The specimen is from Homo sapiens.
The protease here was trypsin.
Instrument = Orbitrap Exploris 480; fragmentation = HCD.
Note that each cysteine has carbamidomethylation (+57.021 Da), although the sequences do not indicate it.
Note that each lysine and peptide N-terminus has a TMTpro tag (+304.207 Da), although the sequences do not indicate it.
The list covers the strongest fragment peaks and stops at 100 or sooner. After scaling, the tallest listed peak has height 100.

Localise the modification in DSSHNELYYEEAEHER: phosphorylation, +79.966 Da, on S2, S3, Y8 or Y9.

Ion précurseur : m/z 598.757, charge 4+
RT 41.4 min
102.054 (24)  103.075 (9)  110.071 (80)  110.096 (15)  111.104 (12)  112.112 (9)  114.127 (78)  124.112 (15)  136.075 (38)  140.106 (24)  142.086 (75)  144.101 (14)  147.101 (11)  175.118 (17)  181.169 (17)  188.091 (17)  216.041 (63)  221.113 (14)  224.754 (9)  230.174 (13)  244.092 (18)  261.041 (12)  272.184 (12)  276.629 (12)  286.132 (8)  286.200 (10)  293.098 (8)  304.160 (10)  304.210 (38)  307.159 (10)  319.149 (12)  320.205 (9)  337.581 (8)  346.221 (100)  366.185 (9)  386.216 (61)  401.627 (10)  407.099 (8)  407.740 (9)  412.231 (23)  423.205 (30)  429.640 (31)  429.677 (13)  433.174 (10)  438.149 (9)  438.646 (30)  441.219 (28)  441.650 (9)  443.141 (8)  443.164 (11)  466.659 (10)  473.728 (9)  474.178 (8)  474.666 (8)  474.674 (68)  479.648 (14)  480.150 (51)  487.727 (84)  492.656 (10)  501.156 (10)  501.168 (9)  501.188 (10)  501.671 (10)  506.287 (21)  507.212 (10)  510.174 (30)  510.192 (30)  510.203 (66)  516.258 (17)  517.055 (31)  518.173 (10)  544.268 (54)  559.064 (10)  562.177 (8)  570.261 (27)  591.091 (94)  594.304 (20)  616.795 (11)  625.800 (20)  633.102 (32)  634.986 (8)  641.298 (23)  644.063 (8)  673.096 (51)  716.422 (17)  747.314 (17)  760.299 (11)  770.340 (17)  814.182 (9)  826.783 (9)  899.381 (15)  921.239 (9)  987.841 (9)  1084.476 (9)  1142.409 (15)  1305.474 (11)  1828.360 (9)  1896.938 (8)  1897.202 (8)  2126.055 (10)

The modification lies on Y9, hence DSSHNELYY[+79.9663]EEAEHER. Putting the modification on Y9 matches b8(2+) at 625.800 and y8 at 1142.409; putting it on Y8 does not. Y9 fits b6(2+) at 487.727, b7(2+) at 544.268 and b3 at 594.304; the alternative, S3, fails to. b6(2+) at 487.727, b7(2+) at 544.268 and b3 at 594.304 will fit Y9 but will not fit S2.

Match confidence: secure
Peak annotations: 102.054: immonium E; 110.071: immonium H; 136.075: immonium Y; 175.118: y1; 216.041: immonium Y(ph); 221.113: y3(2+); 276.629: y4-18(2+); 304.160: y2; 366.185: b4(2+); 423.205: b5(2+); 441.219: y3; 487.727: b6(2+); 544.268: b7(2+); 570.261: y4; 594.304: b3; 616.795: b8-18(2+); 625.800: b8(2+); 641.298: y5; 747.314: b9(2+); 770.340: y6; 899.381: y7; 1142.409: y8; 1305.474: y9